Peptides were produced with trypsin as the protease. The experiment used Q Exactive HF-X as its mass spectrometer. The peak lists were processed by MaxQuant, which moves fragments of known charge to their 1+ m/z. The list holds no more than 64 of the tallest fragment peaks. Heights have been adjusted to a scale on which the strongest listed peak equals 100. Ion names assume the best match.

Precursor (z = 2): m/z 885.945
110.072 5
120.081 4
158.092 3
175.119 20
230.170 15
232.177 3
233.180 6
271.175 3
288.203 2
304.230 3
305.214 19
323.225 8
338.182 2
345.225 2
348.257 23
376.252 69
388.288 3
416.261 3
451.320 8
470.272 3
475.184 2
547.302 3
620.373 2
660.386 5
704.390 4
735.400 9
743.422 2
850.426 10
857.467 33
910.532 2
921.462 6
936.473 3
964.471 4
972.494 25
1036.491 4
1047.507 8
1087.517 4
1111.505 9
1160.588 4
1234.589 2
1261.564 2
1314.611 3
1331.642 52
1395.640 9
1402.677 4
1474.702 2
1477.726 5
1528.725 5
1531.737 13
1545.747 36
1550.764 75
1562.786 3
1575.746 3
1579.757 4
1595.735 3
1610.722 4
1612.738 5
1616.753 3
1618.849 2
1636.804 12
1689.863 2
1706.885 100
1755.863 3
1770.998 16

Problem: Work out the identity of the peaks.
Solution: b1 (376.252); y11-CH4SO (1331.642); y7-CH4SO (857.467); y8-CH4SO (972.494); a1 (348.257); y1 (175.119); cleaved tag (305.214); b5 (850.426); b7 (1111.505); b4 (735.400); y11 (1395.640); b7-CH4SO (1047.507); y7 (921.462); y5 (660.386); y9-CH4SO (1087.517); Imm-F (120.081); b11-NH3 (1579.757); b8-CH4SO (1160.588); y8 (1036.491); b6 (964.471); y2-NH3 (271.175); y3 (416.261); a6 (936.473); y4 (547.302); y1-NH3 (158.092); b3 (620.373); y10-CH4SO (1234.589); int. PFDD (475.184); y2 (288.203); y6-CH4SO (743.422)

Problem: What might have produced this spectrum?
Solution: (tmtpro)-APFDDNM(ox)LMQIR (99%)

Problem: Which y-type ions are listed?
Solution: y1, y2, y3, y4, y5, y7, y8 and y11.

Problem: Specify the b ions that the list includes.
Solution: b1, b3, b4, b5, b6 and b7.

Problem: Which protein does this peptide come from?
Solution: glutathione transferase (LOC103064705, A0A9F2R391), residues 206 to 217.

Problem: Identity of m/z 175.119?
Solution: The peak at m/z 175.119 is assigned to y1, which represents the last residue (R), charge 1+.